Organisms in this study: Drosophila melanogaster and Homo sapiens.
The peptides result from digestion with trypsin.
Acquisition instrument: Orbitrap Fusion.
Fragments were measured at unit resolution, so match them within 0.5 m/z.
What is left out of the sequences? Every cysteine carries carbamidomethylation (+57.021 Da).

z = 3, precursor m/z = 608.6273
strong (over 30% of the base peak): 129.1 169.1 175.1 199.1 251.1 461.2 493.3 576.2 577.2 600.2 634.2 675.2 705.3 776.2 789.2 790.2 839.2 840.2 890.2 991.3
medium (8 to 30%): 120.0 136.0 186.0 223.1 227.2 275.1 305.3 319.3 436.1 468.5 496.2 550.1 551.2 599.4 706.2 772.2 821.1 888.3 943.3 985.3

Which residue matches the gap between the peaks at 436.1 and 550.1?
The step is 114.0; asparagine (N) has residue mass 114.0 and matches it.

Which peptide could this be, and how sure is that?
1. HLANNSSDPVNVDSQAR: 0.99

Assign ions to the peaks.
| m/z | ion |
|---|---|
| 175.1 | y1 |
| 223.1 | a2 |
| 251.1 | b2 |
| 319.3 | b6 2+ |
| 436.1 | b4 |
| 461.2 | y4 |
| 468.5 | b9 2+ |
| 493.3 | y9 2+ |
| 550.1 | b5 |
| 576.2 | y5 |
| 675.2 | y6 |
| 772.2 | y7-NH3 |
| 789.2 | y7 |
| 790.2 | y7 13C |
| 821.1 | b8-H2O |
| 839.2 | b8 |
| 840.2 | b8 13C |
| 888.3 | y8 |
| 985.3 | y9 |